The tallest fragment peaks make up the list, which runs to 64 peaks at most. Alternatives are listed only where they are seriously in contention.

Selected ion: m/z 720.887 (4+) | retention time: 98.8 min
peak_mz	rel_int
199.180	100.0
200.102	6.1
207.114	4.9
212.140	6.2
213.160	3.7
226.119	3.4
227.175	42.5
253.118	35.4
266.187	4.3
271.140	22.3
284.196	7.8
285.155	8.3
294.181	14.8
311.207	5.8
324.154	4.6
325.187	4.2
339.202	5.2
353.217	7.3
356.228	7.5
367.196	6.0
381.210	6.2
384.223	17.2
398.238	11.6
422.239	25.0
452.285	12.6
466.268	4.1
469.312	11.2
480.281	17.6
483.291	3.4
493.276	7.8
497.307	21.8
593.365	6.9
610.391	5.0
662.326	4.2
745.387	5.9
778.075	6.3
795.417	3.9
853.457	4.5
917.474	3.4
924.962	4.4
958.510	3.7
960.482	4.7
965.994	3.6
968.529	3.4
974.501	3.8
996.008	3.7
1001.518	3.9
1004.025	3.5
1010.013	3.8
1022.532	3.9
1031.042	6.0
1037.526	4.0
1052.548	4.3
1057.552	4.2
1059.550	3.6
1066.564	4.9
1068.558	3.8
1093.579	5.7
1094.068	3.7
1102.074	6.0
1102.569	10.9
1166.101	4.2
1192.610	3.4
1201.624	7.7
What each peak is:
- 253.118: y2+
- 324.154: y3+
- 745.387: y7+
- 1192.610: y21++
- 795.417: y21+++
- 227.175: b2+
- 284.196: b3+
- 398.238: b4+
- 497.307: b5+
- 610.391: b6+
- 266.187: b3-H2O+
- 381.210: b4-NH3+
- 480.281: b5-NH3+
- 593.365: b6-NH3+
- 199.180: a2+
- 469.312: a5+
- 200.102: internal QA
- 213.160: internal VL
- 271.140: internal GNV
- 285.155: internal LGN
- 294.181: internal PPV
- 325.187: internal PVQ
- 384.223: internal LGNV
- 422.239: internal PPVQ
- 493.276: internal PPVQA
Shortlist: {"LLGNVLVC[Carbamidomethyl]VLAHHFGKEFTPPVQAAY": "90%"}
PTMs: carbamidomethylation on C8 | Chemical formula: C135H206N34O34S | Calculated monoisotopic mass: 2879.5156 Da | Intensity explained: 67% | Backbone bonds with an ion: 8 of 25 | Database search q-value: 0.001 | Protein: Hemoglobin subunit beta (HBB, P68871) | Position in protein: 106-131 | Organism: Homo sapiens | Termini: one end was not made by the enzyme | Order taken from the database: V7-T19, P20-Q23, A25-Y26

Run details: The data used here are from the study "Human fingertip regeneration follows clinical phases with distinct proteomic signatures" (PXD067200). Derived from Homo sapiens. Conditions of this sample: material: wound fluid; clinical group: fingertip amputation wound; treatment: silicone finger cap. Digestion enzyme: trypsin. Which instrument? Q Exactive HF.